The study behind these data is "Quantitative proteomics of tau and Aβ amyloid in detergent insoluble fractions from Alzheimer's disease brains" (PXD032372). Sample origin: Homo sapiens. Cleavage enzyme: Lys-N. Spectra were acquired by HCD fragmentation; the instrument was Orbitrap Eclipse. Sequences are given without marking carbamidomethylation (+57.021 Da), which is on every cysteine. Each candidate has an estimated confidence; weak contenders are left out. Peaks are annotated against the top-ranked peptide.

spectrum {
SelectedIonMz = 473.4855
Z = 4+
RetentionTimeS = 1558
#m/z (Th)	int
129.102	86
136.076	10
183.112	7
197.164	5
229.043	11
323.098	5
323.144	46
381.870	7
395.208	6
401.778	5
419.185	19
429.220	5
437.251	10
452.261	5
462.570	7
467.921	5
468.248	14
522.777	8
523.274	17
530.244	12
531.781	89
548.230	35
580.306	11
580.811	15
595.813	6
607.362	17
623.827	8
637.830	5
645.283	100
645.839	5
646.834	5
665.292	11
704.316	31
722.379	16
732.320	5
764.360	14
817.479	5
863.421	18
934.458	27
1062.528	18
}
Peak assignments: 136.076 Imm-Y | 183.112 b2-NH3 | 323.144 y5^2 | 419.185 y3 | 522.777 b9-H2O^2 | 523.274 b9-NH3^2 | 531.781 b9^2 | 548.230 y4 | 580.306 b10^2 | 580.811 b10^2 13C | 623.827 b11^2 | 645.283 y5 | 732.320 y6
Matches:
1. KAVVYRETDPSPEERD (0.90)
Elemental formula: C80H127N23O30
Monoisotopic mass: 1889.9119 Da
Cleavages seen: 5 of 15
Neutral mass: 1889.913 Da